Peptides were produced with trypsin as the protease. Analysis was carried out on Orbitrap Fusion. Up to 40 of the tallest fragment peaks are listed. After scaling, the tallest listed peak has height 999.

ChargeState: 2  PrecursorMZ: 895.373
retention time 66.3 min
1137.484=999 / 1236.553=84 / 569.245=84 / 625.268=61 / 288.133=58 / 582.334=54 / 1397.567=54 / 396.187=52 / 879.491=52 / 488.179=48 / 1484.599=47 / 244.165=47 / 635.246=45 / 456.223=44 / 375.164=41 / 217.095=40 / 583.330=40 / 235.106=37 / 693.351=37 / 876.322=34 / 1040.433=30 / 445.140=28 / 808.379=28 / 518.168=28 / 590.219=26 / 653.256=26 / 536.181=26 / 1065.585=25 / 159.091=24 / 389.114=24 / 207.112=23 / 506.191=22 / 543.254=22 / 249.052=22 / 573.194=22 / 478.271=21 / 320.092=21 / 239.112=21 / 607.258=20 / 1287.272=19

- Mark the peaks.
  * 1137.48 = y10
* 1236.55 = y11
* 569.25 = y10^2
* 288.13 = b3-H2O
* 1397.57 = y12
* 1484.60 = y13
* 244.17 = y2
* 635.25 = b6-H2O
* 375.16 = b4-H2O
* 217.10 = b2-H2O
* 235.11 = b2
* 693.35 = y6
* 1040.43 = y9
* 445.14 = internal-PC(cm)AD
* 808.38 = y7
* 653.26 = b6
* 536.18 = b5-H2O
* 207.11 = a2
* 249.05 = internal-SC(cm)
* 573.19 = internal-PC(cm)ADQ
* 320.09 = internal-ASC(cm)

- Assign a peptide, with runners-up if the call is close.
  FSASC(cm)VPC(cm)ADQSSFPK
Assignment confidence: 99%
Alternative assignments: none

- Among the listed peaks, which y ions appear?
  y2, y6, y7, y9, y10, y11, y12 and y13.